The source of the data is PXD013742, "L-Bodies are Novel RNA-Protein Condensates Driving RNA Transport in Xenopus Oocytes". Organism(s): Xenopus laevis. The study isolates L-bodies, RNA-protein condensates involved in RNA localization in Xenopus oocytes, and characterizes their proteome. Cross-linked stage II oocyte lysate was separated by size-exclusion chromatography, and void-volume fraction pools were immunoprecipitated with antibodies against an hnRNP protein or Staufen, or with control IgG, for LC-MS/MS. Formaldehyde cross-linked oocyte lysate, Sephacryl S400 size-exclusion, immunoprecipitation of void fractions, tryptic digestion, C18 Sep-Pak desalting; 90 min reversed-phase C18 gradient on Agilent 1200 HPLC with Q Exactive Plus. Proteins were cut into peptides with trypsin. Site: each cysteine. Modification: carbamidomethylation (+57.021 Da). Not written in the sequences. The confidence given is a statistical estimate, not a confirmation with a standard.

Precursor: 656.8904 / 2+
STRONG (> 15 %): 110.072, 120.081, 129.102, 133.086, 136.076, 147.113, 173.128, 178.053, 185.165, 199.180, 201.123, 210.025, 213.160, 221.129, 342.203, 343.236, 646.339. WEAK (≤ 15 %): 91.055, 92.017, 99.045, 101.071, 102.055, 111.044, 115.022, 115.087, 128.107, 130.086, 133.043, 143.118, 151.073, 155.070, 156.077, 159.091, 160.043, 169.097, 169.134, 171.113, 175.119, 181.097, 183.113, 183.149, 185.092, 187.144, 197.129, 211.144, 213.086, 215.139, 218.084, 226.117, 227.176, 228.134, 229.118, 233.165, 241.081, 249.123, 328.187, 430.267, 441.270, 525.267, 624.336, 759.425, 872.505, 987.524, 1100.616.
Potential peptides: {"VILDLISESPVK": "99%"}
Modified residues: none
Formula: C60H105N13O19
Calculated monoisotopic mass: 1311.7650 Da
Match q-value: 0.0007
Observed mass: 1311.766 Da
Order taken from the database: V1-I2, S7-E8, P10-V11
Labelled peaks:
102.06: immonium E
129.10: y1-H2O
130.09: y1-NH3
147.11: y1
185.17: a2
213.16: b2
342.20: int. ILD
343.24: y3
430.27: y4
441.27: b4
646.34: y6
759.43: y7
872.51: y8
987.52: y9
1100.62: y10